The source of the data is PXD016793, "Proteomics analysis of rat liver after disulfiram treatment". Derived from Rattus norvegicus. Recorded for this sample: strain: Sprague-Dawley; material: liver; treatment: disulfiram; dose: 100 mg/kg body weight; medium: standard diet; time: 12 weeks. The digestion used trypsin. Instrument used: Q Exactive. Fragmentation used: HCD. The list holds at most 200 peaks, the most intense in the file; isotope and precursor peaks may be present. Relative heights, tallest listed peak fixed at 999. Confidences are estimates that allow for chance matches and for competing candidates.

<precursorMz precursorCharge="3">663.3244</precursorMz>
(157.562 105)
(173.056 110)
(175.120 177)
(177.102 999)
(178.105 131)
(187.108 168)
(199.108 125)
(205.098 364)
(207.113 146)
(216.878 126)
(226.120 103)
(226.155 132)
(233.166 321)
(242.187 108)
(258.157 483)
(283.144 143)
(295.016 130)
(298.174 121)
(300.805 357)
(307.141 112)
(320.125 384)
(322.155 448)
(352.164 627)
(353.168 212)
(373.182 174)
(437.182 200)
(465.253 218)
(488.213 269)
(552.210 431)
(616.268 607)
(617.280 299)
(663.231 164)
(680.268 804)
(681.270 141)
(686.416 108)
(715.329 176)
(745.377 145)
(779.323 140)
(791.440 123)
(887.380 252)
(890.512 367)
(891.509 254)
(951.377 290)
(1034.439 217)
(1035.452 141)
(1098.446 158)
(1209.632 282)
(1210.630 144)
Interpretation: GFFIKPTVFGN[Deamidated]VQDDM[Oxidation]R, fairly high
Mods: deamidation on N11 and oxidation on M16 | Chemical formula: C90H134N22O27S | Calculated mass: 1986.9509 Da | Precursor error: +0.2 ppm | Intensity explained: 74% | Backbone bonds with an ion: 12 of 16 | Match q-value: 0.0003 | Protein match: Aldehyde dehydrogenase X, mitochondrial (Aldh1b1, Q66HF8) | Position in protein: 397-413
Peak identities: 173.06 (internal-GN[Deamidated]); 175.12 (y1); 177.10 (a2); 178.11 (a2 M+1); 199.11 (internal-PT); 205.10 (b2); 226.16 (internal-KP); 242.19 (internal-IK); 258.16 (y2-CH4SO); 298.17 (internal-PTV); 320.13 (internal-FGN[Deamidated]); 322.16 (y2); 352.16 (b3); 353.17 (b3 M+1); 373.18 (y3-CH4SO); 437.18 (y3); 465.25 (b4); 488.21 (y4-CH4SO); 552.21 (y4); 616.27 (y5-CH4SO); 680.27 (y5); 681.27 (y5 M+1); 779.32 (y6); 791.44 (b7); 890.51 (b8); 891.51 (b8 M+1); 951.38 (y8); 1098.45 (y9); 1209.63 (b11); 1210.63 (b11 M+1)